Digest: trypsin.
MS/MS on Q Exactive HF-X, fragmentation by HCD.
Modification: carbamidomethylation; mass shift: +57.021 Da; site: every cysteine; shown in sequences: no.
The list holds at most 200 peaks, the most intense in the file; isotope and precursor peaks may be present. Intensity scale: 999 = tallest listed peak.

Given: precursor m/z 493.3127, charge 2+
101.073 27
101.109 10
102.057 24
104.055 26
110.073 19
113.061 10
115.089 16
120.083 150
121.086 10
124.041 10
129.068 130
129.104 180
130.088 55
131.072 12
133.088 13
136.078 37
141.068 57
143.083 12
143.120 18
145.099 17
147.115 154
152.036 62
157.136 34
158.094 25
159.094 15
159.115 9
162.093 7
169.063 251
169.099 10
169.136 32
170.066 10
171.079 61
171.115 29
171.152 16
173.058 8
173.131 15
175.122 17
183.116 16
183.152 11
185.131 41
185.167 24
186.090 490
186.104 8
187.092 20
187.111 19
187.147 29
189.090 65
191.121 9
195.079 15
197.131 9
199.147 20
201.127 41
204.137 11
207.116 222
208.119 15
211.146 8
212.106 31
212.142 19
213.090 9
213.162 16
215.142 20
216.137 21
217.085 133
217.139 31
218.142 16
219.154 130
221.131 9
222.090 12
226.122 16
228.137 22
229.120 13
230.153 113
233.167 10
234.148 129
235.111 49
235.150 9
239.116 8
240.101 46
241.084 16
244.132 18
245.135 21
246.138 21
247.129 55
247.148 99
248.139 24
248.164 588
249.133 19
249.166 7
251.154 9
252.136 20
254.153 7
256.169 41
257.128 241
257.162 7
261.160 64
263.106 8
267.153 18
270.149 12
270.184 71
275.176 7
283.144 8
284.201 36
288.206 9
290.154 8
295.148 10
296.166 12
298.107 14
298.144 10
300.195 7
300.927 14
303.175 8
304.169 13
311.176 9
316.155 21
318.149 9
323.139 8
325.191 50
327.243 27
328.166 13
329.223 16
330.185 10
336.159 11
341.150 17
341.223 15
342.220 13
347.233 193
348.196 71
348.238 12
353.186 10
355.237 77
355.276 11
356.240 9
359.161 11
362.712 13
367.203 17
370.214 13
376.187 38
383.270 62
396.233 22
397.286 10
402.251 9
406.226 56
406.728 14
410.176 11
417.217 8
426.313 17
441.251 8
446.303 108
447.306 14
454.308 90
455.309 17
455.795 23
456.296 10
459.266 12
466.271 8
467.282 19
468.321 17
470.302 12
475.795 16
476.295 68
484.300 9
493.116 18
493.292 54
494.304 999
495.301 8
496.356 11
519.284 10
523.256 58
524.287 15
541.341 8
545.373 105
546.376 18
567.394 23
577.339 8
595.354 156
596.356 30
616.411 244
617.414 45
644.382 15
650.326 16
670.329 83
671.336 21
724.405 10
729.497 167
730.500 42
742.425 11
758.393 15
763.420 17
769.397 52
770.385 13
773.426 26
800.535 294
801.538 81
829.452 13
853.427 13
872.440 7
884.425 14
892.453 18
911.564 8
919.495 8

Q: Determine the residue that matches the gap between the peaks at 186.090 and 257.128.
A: A residue mass of 71.037, that of alanine (A), matches the observed gap of 71.038.

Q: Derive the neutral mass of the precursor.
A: Using (m/z − 1.00728) × 2, the mass is 984.611 Da.

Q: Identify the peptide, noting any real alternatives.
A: GQALAVVISK
Assignment confidence: high

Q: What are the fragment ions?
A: 101.073 -> imm. Q, 101.109 -> imm. K, 129.104 -> y1-H2O, 130.088 -> y1-NH3, 147.115 -> y1, 158.094 -> a2, 169.063 -> b2-NH3, 170.066 -> b2-NH3+i, 186.090 -> b2, 187.092 -> b2+i, 216.137 -> y2-H2O, 234.148 -> y2, 235.150 -> y2+i, 239.116 -> b3-H2O, 240.101 -> b3-NH3, 256.169 -> internal ALA, 257.128 -> b3, 270.184 -> internal AVV, 284.201 -> internal LAV, 300.195 -> y6-NH3(2+), 329.223 -> y3-H2O, 342.220 -> a4, 347.233 -> y3, 348.238 -> y3+i, 353.186 -> b4-NH3, 355.237 -> internal ALAV, 356.240 -> internal ALAV+i, 370.214 -> b4, 383.270 -> internal LAVV, 441.251 -> b5, 446.303 -> y4, 447.306 -> y4+i, 455.795 -> y9-H2O(2+), 456.296 -> y9-H2O(2+)+i, 545.373 -> y5, 546.376 -> y5+i, 616.411 -> y6, 617.414 -> y6+i, 729.497 -> y7, 730.500 -> y7+i, 800.535 -> y8, 801.538 -> y8+i, 911.564 -> y9-NH3

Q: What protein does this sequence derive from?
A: Serine/threonine-protein kinase PrkC (prkC, A0A2X0QPT4, Brochothrix thermosphacta), residues 555 to 564; number of other genes with the same peptide: 1.

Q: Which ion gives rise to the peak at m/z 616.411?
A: m/z 616.411 is identified as y6, representing the last 6 residues (AVVISK), charge 1+.